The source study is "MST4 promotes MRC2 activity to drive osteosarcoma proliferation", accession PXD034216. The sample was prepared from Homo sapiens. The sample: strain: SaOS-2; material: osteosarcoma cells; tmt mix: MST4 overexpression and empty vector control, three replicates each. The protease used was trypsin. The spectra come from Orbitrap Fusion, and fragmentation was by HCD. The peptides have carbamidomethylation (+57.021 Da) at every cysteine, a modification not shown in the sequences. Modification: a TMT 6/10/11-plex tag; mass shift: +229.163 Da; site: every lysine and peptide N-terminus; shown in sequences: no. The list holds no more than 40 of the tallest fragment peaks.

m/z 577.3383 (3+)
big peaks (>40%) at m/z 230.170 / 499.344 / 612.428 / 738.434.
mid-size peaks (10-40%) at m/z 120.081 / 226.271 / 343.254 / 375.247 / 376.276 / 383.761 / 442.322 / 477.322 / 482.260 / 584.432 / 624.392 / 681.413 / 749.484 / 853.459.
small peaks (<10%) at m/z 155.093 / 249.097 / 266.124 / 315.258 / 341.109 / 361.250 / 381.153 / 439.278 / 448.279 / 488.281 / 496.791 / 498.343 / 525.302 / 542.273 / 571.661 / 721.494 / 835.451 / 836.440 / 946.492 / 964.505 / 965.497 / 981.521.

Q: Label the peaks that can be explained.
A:
- 120.081: immonium F
- 230.170: cleaved tag
- 266.124: int HQ
- 315.258: a1
- 343.254: b1
- 375.247: b5^2
- 376.276: y1
- 381.153: int HQN(deam)
- 439.278: b6^2
- 442.322: b2
- 477.322: y2
- 482.260: y7-18^2
- 488.281: b7-17^2
- 496.791: b7^2
- 499.344: b3
- 525.302: b8^2
- 571.661: precursor-17^3
- 584.432: a4
- 612.428: b4
- 624.392: y3
- 681.413: y4
- 721.494: a5
- 738.434: y5
- 749.484: b5
- 835.451: y6-18
- 836.440: y6-17
- 853.459: y6
- 981.521: y7

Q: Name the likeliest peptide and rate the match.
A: LVGIHQN(deam)GGFTK [firm, 99%]